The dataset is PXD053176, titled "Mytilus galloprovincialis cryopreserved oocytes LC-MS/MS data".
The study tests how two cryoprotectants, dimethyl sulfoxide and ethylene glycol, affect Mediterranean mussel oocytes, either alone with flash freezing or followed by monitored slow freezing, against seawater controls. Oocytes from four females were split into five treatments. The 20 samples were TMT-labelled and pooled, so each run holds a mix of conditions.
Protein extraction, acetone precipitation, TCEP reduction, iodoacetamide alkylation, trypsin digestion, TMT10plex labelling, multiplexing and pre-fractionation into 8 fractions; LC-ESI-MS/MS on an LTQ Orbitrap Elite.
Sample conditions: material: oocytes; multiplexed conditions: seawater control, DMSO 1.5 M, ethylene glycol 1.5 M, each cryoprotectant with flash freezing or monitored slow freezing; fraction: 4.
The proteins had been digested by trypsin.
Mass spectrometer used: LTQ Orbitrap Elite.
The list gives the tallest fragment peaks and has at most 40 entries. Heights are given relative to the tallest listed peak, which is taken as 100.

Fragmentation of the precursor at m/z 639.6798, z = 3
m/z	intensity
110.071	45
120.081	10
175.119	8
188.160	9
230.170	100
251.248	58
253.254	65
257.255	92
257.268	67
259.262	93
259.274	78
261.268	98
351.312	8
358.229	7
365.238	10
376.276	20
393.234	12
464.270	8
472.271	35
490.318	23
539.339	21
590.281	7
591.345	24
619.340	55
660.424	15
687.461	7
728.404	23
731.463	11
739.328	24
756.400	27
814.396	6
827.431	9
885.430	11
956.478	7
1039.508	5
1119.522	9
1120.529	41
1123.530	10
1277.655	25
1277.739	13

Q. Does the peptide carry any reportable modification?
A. Yes, record a TMT 6/10/11-plex tag on the N-terminus and a TMT 6/10/11-plex tag on K13.

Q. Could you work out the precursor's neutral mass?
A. In daltons, 1916.018, from (m/z − 1.00728) × 3.

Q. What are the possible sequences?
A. (+229.16)-QNFHAETEAGINK(+229.16)
Conf.: 0.99
Lower-ranked matches: none

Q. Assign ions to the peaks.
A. immonium H at 110.071; immonium F at 120.081; intact tag at 230.170; b(1) at 358.229; y(1) at 376.276; b(2) at 472.271; y(2) at 490.318; a(3) at 591.345; b(3) at 619.340; y(4) at 660.424; a(4) at 728.404; y(5) at 731.463; b(4) at 756.400; b(5) at 827.431; b(6) at 956.478; b(7)-18 at 1039.508